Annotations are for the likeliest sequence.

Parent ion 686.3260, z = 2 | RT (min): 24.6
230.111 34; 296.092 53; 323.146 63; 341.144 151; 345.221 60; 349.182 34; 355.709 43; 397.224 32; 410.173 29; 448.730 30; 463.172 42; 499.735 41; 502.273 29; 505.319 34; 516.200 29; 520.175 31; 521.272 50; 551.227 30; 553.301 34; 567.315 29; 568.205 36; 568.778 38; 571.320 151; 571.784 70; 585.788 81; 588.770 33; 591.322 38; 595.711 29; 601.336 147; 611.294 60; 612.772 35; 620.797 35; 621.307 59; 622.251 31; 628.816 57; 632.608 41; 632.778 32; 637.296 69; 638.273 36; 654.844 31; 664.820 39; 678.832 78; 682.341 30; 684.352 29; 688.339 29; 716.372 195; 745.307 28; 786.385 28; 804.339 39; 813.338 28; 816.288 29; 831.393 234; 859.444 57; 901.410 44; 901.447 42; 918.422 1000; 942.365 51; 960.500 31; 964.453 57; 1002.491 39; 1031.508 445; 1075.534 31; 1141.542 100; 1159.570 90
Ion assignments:
345.221,y3 +AVR
601.336,y5 +QQ
716.372,y6 +D
831.393,y7 +D
918.422,y8 +S
1031.508,y9 +L
1159.570,y10 +Q
628.816,y11++ +P
341.144,b3 +DPQ
901.410,y8-NH3
1141.542,y10-H2O
571.784,y10-NH3++
638.273,b6-H2O
Ranked matches:
#1 DPQLSDDQQAVR (prob. 99%)
Modified residues: none
Chemical formula: C55H90N18O23
Calculated mass: 1370.6426 Da
Mass error: -3.8 ppm
Explained intensity: 55%
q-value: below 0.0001
Protein: Complement C3-like (LOC113049706, A0A6P6K764)
Position in protein: 422-433
Precursor neutral mass: 1370.637 Da

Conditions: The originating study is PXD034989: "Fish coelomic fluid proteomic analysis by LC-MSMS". The proteins underwent trypsin digestion. The instrument was timsTOF Pro.